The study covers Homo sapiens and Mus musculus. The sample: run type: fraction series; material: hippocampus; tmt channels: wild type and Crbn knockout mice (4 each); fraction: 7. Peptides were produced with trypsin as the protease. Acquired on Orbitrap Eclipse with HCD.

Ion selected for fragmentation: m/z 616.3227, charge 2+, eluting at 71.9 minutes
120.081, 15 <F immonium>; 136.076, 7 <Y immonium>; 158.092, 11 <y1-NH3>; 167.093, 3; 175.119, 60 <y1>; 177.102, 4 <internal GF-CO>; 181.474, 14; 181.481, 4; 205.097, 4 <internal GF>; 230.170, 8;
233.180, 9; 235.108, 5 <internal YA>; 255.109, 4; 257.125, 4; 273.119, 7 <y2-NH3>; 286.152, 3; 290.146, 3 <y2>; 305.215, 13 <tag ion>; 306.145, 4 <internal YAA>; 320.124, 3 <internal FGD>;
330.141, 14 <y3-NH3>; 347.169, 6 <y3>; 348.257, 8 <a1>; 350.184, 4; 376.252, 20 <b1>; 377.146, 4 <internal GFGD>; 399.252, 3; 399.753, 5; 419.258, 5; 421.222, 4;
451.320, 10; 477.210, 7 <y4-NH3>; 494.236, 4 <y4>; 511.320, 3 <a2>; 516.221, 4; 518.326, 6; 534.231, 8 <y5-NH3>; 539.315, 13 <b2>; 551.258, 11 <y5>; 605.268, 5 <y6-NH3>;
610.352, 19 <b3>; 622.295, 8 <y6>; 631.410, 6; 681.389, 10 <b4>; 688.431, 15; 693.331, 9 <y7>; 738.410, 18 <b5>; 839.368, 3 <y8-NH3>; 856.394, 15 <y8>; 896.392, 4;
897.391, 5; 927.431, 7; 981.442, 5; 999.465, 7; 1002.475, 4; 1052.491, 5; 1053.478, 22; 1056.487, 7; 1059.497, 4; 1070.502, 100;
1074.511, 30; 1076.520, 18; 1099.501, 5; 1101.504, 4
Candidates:
1. (tmtpro)-AYAAGFGDR | firm, 99%
PTMs: a TMTpro tag on the N-terminus
Chemical formula: C49[13C]7H83N13[15N]2O16
Share of listed intensity explained: 49%
Backbone bonds with an ion: 8 of 8
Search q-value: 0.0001
Neutral mass: 1230.631 Da